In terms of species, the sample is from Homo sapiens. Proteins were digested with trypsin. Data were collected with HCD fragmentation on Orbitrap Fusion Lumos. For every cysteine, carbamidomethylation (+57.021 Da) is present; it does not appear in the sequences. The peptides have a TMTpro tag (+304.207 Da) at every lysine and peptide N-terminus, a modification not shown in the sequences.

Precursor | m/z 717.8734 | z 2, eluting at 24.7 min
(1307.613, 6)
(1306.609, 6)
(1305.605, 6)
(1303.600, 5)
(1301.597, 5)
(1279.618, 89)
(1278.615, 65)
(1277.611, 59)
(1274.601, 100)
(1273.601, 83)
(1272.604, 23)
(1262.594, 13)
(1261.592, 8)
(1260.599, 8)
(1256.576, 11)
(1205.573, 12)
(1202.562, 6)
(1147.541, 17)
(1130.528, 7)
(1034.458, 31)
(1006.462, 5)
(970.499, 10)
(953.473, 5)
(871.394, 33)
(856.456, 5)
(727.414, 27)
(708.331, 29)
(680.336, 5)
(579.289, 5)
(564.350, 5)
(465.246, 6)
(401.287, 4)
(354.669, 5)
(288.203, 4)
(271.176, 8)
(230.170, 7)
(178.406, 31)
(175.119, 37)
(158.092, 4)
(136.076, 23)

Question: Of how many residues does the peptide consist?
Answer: 8 residues.

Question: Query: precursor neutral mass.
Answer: 1433.732 Da, calculated as (m/z − 1.00728) × 2.

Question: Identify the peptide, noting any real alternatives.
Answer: CNEYYLLR
Posterior probability: 0.99

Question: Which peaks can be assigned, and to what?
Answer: 175.119 (y1 +R); 288.203 (y2 +L); 401.287 (y3 +L); 564.350 (y4 +Y); 727.414 (y5 +Y); 856.456 (y6 +E); 970.499 (y7 +N); 465.246 (b1 +C); 579.289 (b2 +N); 708.331 (b3 +E); 871.394 (b4 +Y); 1034.458 (b5 +Y); 1147.541 (b6 +L); 158.092 (y1-NH3); 271.176 (y2-NH3); 953.473 (y7-NH3); 680.336 (a3); 1006.462 (a5); 136.076 (immonium Y)

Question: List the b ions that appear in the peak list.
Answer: b1, b2, b3, b4, b5 and b6.

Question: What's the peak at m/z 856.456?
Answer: m/z 856.456, ion y6, the last 6 residues (EYYLLR), charge 1+.

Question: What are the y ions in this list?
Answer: y1, y2, y3, y4, y5, y6 and y7.

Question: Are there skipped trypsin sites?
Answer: Missed sites: 0.